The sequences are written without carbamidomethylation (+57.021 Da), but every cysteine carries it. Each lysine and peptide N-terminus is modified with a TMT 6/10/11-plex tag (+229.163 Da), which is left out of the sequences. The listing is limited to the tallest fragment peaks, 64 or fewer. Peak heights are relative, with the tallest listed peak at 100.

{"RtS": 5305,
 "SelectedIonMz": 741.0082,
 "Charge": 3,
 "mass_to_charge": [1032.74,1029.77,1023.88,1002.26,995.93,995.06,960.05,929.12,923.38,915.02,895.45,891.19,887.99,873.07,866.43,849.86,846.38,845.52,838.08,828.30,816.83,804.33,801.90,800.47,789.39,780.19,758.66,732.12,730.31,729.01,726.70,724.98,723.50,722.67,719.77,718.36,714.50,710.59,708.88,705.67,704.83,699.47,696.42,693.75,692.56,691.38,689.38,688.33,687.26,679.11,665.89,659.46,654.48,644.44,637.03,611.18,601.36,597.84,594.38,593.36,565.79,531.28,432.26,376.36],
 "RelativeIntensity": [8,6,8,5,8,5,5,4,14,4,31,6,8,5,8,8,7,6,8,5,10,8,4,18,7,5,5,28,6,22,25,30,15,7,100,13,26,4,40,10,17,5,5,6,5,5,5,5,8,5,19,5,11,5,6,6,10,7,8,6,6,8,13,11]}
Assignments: y4 at 432.26, y5 at 531.28, b8²⁺ at 601.36, y6 at 644.44, b9²⁺ at 665.89, b4 at 691.38, b10²⁺ at 708.88, y7 at 804.33, b13²⁺ at 895.45
Peptide matches:
1. EM[Oxidation]GQFYEAESCLVEAGR - fairly confident, 90%
Modifications: oxidation on M2 | Chemical formula: C91[13C]4H146N23[15N]O33S2 | Mass error: -0.1 ppm | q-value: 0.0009 | Protein match: Up-regulator of cell proliferation (URGCP, Q8TCY9) | Residues: 619-635 | Protein's organism: Homo sapiens | Precursor neutral mass: 2220.003 Da

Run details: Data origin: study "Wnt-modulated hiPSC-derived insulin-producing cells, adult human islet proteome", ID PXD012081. The sample was obtained from Homo sapiens. Recorded for this sample: run type: fraction series; material: hiPSC-derived pancreatic endocrine cells and adult pancreatic islets (mixed in TMT pool); extract: basic pH reversed-phase peptide fraction. The peptides result from digestion with trypsin. The mass spectrometer used was Orbitrap Fusion, with CID as the fragmentation method. Fragment tolerance: 0.5 m/z.